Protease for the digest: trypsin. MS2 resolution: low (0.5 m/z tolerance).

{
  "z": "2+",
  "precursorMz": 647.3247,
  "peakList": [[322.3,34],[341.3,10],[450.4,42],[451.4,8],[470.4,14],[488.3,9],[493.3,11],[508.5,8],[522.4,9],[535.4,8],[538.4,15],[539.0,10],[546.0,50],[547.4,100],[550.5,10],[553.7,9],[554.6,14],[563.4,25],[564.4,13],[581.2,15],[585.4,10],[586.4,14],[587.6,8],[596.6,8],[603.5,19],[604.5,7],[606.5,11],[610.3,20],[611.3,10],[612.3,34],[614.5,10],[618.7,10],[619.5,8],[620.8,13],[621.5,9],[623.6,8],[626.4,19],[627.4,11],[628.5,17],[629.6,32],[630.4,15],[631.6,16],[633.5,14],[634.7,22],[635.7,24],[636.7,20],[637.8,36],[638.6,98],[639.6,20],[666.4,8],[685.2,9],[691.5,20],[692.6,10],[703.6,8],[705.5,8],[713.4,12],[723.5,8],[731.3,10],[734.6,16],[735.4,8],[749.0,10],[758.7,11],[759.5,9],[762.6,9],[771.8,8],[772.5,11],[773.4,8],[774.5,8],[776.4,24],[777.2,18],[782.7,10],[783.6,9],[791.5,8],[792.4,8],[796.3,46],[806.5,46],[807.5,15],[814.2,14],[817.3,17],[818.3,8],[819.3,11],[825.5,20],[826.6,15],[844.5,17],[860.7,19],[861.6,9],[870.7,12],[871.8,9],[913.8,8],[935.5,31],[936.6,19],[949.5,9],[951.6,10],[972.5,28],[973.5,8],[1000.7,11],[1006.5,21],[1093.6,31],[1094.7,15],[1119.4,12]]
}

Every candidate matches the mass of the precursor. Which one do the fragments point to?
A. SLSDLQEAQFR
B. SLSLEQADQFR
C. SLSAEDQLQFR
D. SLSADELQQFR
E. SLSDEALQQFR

The answer is SLSAEDQLQFR, option C.

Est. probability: 0.99
Peak assignments: 547.4: y9(2+), 638.6: p-18(2+), 806.5: y6, 450.4: y3, 322.3: y2, 935.5: y7, 1093.6: y9, 972.5: b9, 563.4: y4, 1006.5: y8, 691.5: y5, 936.6: y7+i, 844.5: b8, 807.5: y6+i, 1094.7: y9+i, 470.4: b5-18, 713.4: b7-18, 585.4: b6-18, 731.3: b7, 692.6: y5+i, 341.3: b4-18, 488.3: b5, 451.4: y3+i, 973.5: b9+i